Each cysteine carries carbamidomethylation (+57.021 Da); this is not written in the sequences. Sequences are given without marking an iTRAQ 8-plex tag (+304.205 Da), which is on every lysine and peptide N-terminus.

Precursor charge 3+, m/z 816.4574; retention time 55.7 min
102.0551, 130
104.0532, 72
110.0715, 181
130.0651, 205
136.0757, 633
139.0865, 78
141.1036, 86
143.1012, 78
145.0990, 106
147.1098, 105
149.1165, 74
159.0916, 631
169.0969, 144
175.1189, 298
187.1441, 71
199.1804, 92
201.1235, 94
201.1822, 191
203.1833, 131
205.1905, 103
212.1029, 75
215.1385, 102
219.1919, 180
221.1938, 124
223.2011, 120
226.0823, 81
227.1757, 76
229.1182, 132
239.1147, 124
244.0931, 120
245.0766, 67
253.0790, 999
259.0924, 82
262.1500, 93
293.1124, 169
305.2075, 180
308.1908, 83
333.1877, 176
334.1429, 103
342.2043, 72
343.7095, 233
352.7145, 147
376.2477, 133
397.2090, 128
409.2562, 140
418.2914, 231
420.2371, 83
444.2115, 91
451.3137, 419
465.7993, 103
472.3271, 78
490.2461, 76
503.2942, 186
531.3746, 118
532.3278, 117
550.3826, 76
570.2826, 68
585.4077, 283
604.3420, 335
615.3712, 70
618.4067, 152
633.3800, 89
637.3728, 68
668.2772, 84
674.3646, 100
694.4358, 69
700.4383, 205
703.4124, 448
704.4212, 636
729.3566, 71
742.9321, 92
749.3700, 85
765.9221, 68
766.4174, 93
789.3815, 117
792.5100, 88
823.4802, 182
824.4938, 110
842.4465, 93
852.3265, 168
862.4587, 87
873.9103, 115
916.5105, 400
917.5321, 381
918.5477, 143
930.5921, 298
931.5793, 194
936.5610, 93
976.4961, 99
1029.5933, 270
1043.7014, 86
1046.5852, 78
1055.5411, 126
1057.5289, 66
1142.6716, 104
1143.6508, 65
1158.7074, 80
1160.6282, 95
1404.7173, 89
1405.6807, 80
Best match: AGVTAIILDENETIVTGIASR
Reliability: 99%
Also possible: none found
Modified residues: only the fixed ones | Monoisotopic mass: 2446.3586 Da | Mass error: -3.3 ppm | Intensity explained: 23% | Cleavages seen: 15 of 20 | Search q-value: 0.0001 | Source protein: Dynein heavy chain, cytoplasmic (C7M84_025389, A0A3R7PSP3) | Position in protein: 1636-1656 | Termini: one end was not made by the enzyme | Stretches of unproven order: G2-T4, T13-I14, G17-I18
Fragment assignments: b5 at 704.4212, y7 at 703.4124, y9 at 917.5321, y6 at 604.3420, b7 at 930.5921, y1 at 175.1189, y5 at 503.2942, y3 at 333.1877, b1 at 376.2477, imm. E at 102.0551, y11 at 1160.6282, y2 at 262.1500, b4 at 633.3800, y13 at 1404.7173, b9 at 1158.7074, y10 at 1046.5852, internal ILD at 342.2043, b4-H2O at 615.3712

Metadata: The biological source of the sample is Penaeus vannamei. Conditions of this sample: material: hepatopancreas; treatment: white spot syndrome virus infection; time: 12 h post infection. The proteins had been digested by trypsin. Measurements were performed with Q Exactive HF as the instrument.